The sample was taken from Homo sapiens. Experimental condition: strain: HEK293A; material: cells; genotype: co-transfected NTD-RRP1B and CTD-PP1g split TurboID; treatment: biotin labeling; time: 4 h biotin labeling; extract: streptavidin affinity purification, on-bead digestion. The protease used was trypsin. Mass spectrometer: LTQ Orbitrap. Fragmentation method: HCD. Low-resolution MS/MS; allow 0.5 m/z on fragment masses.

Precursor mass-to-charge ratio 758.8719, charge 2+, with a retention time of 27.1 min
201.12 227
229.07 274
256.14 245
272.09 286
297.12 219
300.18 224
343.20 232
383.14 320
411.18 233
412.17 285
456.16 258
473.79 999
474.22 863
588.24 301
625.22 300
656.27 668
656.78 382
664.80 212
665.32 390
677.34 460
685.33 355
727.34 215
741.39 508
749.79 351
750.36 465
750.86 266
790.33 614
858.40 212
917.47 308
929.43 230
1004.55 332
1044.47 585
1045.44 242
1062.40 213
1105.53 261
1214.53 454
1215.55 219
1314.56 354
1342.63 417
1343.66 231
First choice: MGPGIDRLGGAGMER [very strong]
Cleavages seen: 7 of 14 | Taxon: Homo sapiens
Marked peaks: 677.34 -> y7, 790.33 -> y8, 473.79 -> y9^2+, 588.24 -> y11^2+, 665.32 -> y13^2+, 343.20 -> b4, 456.16 -> b5, 727.34 -> b7, 1342.63 -> b14, 929.43 -> y9-NH3, 749.79 -> p-H2O^2+, 1343.66 -> b14 13C